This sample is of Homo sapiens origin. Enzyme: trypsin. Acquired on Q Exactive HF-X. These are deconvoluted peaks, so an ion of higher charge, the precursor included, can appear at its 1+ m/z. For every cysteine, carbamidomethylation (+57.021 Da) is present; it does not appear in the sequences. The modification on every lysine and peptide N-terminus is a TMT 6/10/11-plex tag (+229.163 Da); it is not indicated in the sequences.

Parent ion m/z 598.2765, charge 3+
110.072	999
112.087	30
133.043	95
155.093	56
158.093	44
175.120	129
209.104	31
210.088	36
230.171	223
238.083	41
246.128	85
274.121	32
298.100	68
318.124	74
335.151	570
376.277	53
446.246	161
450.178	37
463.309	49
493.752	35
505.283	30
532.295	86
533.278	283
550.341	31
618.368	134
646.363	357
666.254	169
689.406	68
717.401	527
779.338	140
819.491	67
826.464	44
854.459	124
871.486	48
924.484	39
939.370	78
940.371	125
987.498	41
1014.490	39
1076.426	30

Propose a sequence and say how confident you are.
* TDSLAHCISEDCR - 0.99

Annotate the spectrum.
175.120 -> y1 | 335.151 -> y2 | 450.178 -> y3 | 666.254 -> y5 | 779.338 -> y6 | 939.370 -> y7 | 1076.426 -> y8 | 446.246 -> b2 | 533.278 -> b3 | 646.363 -> b4 | 717.401 -> b5 | 854.459 -> b6 | 1014.490 -> b7 | 158.093 -> y1-NH3 | 318.124 -> y2-NH3 | 505.283 -> a3 | 618.368 -> a4 | 689.406 -> a5 | 826.464 -> a6 | 209.104 -> int(AH) | 246.128 -> int(CI-CO) | 274.121 -> int(CI) | 298.100 -> int(HC) | 110.072 -> Imm-H | 112.087 -> Imm-R-NH3 | 133.043 -> Imm-C(cam) | 230.171 -> cleaved tag

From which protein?
ADP-ribose glycohydrolase OARD1 (OARD1, Q9Y530), residues 27 to 39.

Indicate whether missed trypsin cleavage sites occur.
Missed cleavages: none.

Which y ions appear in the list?
y1, y2, y3, y5, y6, y7 and y8.

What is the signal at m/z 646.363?
The signal at m/z 646.363 is annotated b4: the first 4 residues (TDSL), charge 1+.